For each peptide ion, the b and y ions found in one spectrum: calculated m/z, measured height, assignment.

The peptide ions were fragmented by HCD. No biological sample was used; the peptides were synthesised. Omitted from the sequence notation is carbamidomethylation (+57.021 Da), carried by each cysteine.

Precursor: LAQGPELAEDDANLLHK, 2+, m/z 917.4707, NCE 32
Mz 147.113 Int 1600 "y1"
Mz 185.128 Int 2400 "b2"
Mz 284.172 Int 4599 "y2"
Mz 313.187 Int 1700 "b3"
Mz 370.208 Int 1400 "b4"
Mz 397.256 Int 1300 "y3"
Mz 510.340 Int 500 "y4"
Mz 596.304 Int 1000 "b6"
Mz 624.383 Int 1200 "y5"
Mz 695.420 Int 2700 "y6"
Mz 709.388 Int 900 "b7"
Mz 732.870 Int 2300 "y13^2+"
Mz 761.381 Int 1899 "y14^2+"
Mz 810.447 Int 1999 "y7"
Mz 860.929 Int 500 "y16^2+"
Mz 925.474 Int 2800 "y8"
Mz 1054.516 Int 4299 "y9"
Mz 1125.553 Int 9999 "y10"
Mz 1238.638 Int 3000 "y11"
Mz 1367.680 Int 900 "y12"
Mz 1464.733 Int 3200 "y13"
Mz 1521.754 Int 3300 "y14"

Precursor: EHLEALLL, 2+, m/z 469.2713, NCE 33
Mz 132.102 Int 6298 "y1"
Mz 245.186 Int 2400 "y2"
Mz 267.109 Int 3000 "b2"
Mz 380.193 Int 2800 "b3"
Mz 509.235 Int 2199 "b4"
Mz 580.273 Int 9999 "b5"
Mz 693.357 Int 9701 "b6"
Mz 806.441 Int 1200 "b7"

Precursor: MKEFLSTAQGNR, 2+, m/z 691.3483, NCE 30
Mz 175.119 Int 417 "y1"
Mz 260.143 Int 2917 "b2"
Mz 346.183 Int 833 "y3"
Mz 389.185 Int 3020 "b3"
Mz 474.242 Int 937 "y4"
Mz 536.254 Int 1042 "b4"
Mz 545.279 Int 1354 "y5"
Mz 625.828 Int 2917 "y11^2+"
Mz 646.327 Int 1979 "y6"
Mz 649.338 Int 1459 "b5"
Mz 733.359 Int 8852 "y7"
Mz 736.370 Int 312 "b6"
Mz 846.443 Int 5000 "y8"
Mz 908.455 Int 208 "b8"
Mz 993.511 Int 6664 "y9"
Mz 1036.513 Int 208 "b9"
Mz 1122.554 Int 9999 "y10"
Mz 1250.649 Int 417 "y11"

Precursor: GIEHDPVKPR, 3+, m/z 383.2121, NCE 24
Mz 171.113 Int 2800 "b2"
Mz 175.119 Int 600 "y1"
Mz 272.172 Int 3999 "y2"
Mz 276.624 Int 300 "b5^2+"
Mz 298.698 Int 7099 "y5^2+"
Mz 356.211 Int 1899 "y6^2+"
Mz 400.267 Int 3300 "y3"
Mz 424.741 Int 5000 "y7^2+"
Mz 437.214 Int 500 "b4"
Mz 489.262 Int 9999 "y8^2+"
Mz 499.335 Int 1600 "y4"
Mz 552.241 Int 3300 "b5"
Mz 596.388 Int 5800 "y5"
Mz 649.294 Int 300 "b6"
Mz 711.415 Int 3100 "y6"
Mz 748.362 Int 500 "b7"

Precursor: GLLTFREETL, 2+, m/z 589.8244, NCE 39
Mz 132.102 Int 3000 "y1"
Mz 171.113 Int 5800 "b2"
Mz 233.150 Int 2600 "y2"
Mz 284.197 Int 1300 "b3"
Mz 385.245 Int 600 "b4"
Mz 647.336 Int 1600 "y5"
Mz 688.414 Int 400 "b6"
Mz 794.404 Int 4799 "y6"
Mz 817.457 Int 300 "b7"
Mz 895.452 Int 9999 "y7"
Mz 946.499 Int 1000 "b8"
Mz 1008.536 Int 3798 "y8"
Mz 1047.547 Int 200 "b9"

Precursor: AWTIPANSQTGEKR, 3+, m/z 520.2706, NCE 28
Mz 175.119 Int 100 "y1"
Mz 258.124 Int 1300 "b2"
Mz 303.214 Int 200 "y2"
Mz 359.171 Int 500 "b3"
Mz 460.233 Int 200 "y8^2+"
Mz 495.752 Int 200 "y9^2+"
Mz 544.278 Int 9999 "y10^2+"
Mz 590.326 Int 200 "y5"
Mz 600.820 Int 1000 "y11^2+"
Mz 651.344 Int 1600 "y12^2+"
Mz 805.416 Int 100 "y7"
Mz 919.459 Int 200 "y8"
Mz 1087.549 Int 500 "y10"

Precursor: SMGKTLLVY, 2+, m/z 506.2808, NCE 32
Mz 182.081 Int 9999 "y1"
Mz 219.080 Int 800 "b2"
Mz 276.101 Int 200 "b3"
Mz 281.150 Int 2099 "y2"
Mz 366.210 Int 200 "b7^2+"
Mz 404.196 Int 500 "b4"
Mz 505.244 Int 600 "b5"
Mz 618.328 Int 3000 "b6"
Mz 731.412 Int 8197 "b7"
Mz 793.482 Int 1400 "y7"
Mz 830.480 Int 2300 "b8"

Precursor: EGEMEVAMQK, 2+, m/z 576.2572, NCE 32
Mz 147.113 Int 2400 "y1"
Mz 187.071 Int 2300 "b2"
Mz 275.171 Int 3798 "y2"
Mz 316.114 Int 2199 "b3"
Mz 406.212 Int 5097 "y3"
Mz 418.704 Int 500 "y7^2+"
Mz 447.154 Int 300 "b4"
Mz 477.249 Int 9999 "y4"
Mz 576.317 Int 9501 "y5"
Mz 705.360 Int 8598 "y6"
Mz 746.303 Int 200 "b7"
Mz 836.400 Int 5400 "y7"
Mz 965.443 Int 800 "y8"
Mz 1022.465 Int 1200 "y9"